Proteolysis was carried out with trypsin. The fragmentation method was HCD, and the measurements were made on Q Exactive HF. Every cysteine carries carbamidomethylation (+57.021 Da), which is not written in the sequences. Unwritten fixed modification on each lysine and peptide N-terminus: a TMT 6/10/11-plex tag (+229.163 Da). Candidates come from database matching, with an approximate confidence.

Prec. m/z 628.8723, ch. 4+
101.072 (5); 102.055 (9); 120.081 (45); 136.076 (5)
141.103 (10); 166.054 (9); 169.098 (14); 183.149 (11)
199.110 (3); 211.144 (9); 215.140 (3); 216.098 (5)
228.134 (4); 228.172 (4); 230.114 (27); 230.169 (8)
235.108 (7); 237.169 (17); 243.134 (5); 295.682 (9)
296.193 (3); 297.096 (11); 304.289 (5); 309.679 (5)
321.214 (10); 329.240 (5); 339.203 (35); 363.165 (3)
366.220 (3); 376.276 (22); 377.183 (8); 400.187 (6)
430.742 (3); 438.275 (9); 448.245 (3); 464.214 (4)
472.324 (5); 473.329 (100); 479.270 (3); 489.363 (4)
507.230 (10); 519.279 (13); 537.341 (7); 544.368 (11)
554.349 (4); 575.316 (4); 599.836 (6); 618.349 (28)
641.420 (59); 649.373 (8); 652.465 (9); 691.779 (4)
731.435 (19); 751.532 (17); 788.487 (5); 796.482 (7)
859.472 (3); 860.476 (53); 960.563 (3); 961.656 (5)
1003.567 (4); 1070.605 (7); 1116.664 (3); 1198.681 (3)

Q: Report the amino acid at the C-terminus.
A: Lysine [K].

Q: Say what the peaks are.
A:
- 376.28: y1 +K
- 473.33: y2 +P
- 237.17: y2^2
- 544.37: y3 +A
- 641.42: y4 +P
- 321.21: y4^2
- 788.49: y5 +F
- 1116.66: y8 +ITN
- 448.25: b2 +AM[+15.9949]
- 519.28: b3 +A
- 618.35: b4 +V
- 731.44: b5 +L
- 860.48: b6 +E
- 1070.61: b8 +PL
- 1198.68: b9 +Q
- 554.35: b4-64
- 796.48: b6-64
- 141.10: PA-28 internal
- 169.10: PA internal
- 183.15: PL-28 internal
- 211.14: PL internal
- 215.14: IT internal
- 216.10: TN internal
- 228.13: QV internal
- 243.13: LE internal
- 339.20: PLQ internal
- 363.17: TNF internal
- 438.28: PLQV internal
- 537.34: PLQVV internal
- 101.07: imm. Q
- 102.06: imm. E
- 120.08: imm. F
- 230.17: tag ion

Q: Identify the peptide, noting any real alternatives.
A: AM[+15.9949]AVLEPLQVVITNFPAPK
ID confidence: 0.99
Other candidates: none

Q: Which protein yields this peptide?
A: Glutamine--tRNA ligase (Qars1, Q66H61), residues 568 to 586; it is shared, with other genes numbering 1.

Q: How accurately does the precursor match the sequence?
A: Calculated m/z 628.8708 implies an error of +2.4 ppm.